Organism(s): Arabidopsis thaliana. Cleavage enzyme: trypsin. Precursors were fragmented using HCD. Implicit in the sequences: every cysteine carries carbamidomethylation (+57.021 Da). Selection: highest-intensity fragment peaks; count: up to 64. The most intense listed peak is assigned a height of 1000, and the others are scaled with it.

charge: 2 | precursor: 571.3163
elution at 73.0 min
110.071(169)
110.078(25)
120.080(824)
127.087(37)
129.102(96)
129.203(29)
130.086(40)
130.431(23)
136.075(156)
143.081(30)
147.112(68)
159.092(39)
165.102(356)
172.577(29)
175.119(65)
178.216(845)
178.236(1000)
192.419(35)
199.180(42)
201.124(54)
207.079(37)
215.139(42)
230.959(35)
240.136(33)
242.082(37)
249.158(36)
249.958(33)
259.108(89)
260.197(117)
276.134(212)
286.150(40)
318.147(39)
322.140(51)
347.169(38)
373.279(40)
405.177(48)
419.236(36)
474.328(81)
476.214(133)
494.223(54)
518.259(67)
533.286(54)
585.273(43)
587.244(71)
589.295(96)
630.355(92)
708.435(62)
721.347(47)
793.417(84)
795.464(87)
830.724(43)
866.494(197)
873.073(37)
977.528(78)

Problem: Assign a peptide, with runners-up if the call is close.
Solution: FQASYATILK [firm]

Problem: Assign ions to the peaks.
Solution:
mz,ion
147.11,y1
260.20,y2
373.28,y3
474.33,y4
708.44,y6
795.46,y7
866.49,y8
276.13,b2
347.17,b3
129.10,y1-H2O
130.09,y1-NH3
259.11,b2-NH3
322.14,internal-ASY
120.08,imm(F)
136.08,imm(Y)

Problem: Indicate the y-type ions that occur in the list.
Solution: y1, y2, y3, y4, y6, y7 and y8.

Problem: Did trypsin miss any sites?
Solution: Zero missed sites.

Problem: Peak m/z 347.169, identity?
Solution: mz=347.169; ion=b3; description=the first 3 residues (FQA), charge 1+